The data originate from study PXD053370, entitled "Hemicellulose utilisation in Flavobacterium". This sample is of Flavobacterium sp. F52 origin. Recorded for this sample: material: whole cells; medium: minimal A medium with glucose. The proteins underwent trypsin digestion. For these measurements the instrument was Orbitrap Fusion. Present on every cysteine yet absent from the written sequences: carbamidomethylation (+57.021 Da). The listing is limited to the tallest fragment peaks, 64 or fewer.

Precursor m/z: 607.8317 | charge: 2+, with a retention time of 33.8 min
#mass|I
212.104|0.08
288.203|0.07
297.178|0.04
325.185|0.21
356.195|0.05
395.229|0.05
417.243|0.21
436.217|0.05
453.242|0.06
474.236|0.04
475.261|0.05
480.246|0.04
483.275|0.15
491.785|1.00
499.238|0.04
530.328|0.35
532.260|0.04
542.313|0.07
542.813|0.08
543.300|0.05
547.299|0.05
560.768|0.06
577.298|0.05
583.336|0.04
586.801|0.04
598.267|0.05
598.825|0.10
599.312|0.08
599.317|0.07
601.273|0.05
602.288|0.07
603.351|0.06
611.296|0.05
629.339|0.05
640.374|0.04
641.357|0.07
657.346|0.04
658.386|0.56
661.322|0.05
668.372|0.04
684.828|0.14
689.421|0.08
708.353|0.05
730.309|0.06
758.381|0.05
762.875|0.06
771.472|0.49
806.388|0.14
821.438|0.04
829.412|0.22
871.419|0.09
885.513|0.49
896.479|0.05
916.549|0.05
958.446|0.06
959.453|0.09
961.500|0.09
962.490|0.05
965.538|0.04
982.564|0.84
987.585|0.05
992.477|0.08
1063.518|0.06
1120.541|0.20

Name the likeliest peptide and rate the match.
1. MTPNLQIELR: 99%

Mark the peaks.
212.104 int. PN, 288.203 y2, 325.185 int. PNL, 417.243 y3, 453.242 int. PNLQ, 483.275 y8-NH3²⁺, 491.785 y8²⁺, 530.328 y4, 542.313 y9²⁺, 542.813 y9²⁺ M+1, 598.825 precursor-H2O²⁺, 599.317 precursor-NH3²⁺, 640.374 y5-H2O, 641.357 y5-NH3, 658.386 y5, 771.472 y6, 885.513 y7, 965.538 y8-NH3, 982.564 y8

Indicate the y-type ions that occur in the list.
y2, y3, y4, y5, y6, y7, y8 and y9.

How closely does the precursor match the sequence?
The theoretical m/z is 607.8317, which gives an error of 0.0 ppm.

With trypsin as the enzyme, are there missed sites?
No missed cleavages.

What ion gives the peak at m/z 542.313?
That's y9²⁺ at m/z 542.313, in other words the last 9 residues (TPNLQIELR), charge 2+.